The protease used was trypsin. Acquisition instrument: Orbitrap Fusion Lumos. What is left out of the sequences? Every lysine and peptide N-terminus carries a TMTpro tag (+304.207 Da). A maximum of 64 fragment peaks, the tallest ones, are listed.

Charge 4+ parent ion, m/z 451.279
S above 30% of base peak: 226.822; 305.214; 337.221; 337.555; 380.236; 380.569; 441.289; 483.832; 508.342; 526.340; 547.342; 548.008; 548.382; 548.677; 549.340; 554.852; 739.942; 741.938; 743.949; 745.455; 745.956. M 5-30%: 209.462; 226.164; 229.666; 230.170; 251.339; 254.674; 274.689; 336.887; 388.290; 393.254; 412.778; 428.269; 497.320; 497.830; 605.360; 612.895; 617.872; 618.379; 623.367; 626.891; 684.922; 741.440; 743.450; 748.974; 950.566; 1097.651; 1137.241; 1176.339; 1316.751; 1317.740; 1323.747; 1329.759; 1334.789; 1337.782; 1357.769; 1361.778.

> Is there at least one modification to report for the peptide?
Nope.

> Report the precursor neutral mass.
From (m/z − 1.00728) × 4 we get 1801.087 Da.

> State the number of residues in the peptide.
Residue count: 10.

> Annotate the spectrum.
226.16 [y1(2+)], 508.34 [y2], 254.67 [y2(2+)], 623.37 [y3], 412.78 [b2(2+)], 441.29 [b3(2+)], 497.83 [b4(2+)], 526.34 [b5(2+)], 554.85 [b6(2+)], 605.36 [y3-H2O], 305.21 [cleaved tag]

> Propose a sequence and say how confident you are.
KSGIGGADGK
Conf.: 99%

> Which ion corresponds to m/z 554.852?
m/z 554.852 represents b6(2+), namely the first 6 residues (KSGIGG), charge 2+.

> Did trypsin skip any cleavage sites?
1, on the C-terminal side of K1.

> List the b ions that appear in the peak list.
b2, b3, b4, b5 and b6.

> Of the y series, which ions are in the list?
y1, y2 and y3.